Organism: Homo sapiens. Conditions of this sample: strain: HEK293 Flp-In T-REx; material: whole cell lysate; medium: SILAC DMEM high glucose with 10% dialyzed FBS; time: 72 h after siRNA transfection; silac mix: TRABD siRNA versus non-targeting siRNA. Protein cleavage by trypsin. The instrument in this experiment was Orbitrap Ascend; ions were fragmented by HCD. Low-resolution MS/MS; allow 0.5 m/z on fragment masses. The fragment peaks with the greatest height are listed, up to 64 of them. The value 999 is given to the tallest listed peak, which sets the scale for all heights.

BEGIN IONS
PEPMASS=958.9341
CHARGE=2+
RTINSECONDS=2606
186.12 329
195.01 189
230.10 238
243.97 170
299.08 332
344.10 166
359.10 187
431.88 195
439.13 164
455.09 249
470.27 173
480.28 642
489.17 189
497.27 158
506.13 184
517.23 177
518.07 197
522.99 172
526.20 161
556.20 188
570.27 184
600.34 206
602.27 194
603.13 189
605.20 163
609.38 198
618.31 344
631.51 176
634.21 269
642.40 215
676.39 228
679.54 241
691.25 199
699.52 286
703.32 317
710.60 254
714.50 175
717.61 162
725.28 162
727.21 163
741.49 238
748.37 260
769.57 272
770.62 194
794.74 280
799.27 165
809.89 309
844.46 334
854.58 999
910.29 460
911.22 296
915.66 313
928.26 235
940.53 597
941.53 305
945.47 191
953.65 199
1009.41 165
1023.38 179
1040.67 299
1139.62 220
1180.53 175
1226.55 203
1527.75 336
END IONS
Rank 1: TQC[Carbamidomethyl]PTC[Carbamidomethyl]C[Carbamidomethyl]VTVTEPDLK[Label:13C(6)15N(2)], confident
Mods: carbamidomethylation on C3, carbamidomethylation on C6, carbamidomethylation on C7 and a heavy SILAC label on K16
Elemental formula: C71[13C]6H129N19[15N]2O29S3
Bonds covered: 8 of 15
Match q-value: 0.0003
From protein: E3 ubiquitin-protein ligase RAD18 (RAD18, Q9NS91)
Location: 58-73
Organism: Homo sapiens
Precursor neutral mass: 1915.854 Da
Interpreted peaks: b2 at 230.10 | b4-17 at 470.27 | y4 at 480.28 | b5-18 at 570.27 | y5 at 609.38 | y6 at 710.60 | b6 at 748.37 | y14^2 at 844.46 | y8 at 910.29 | y8 13C at 911.22 | y9 at 1009.41 | y13 at 1527.75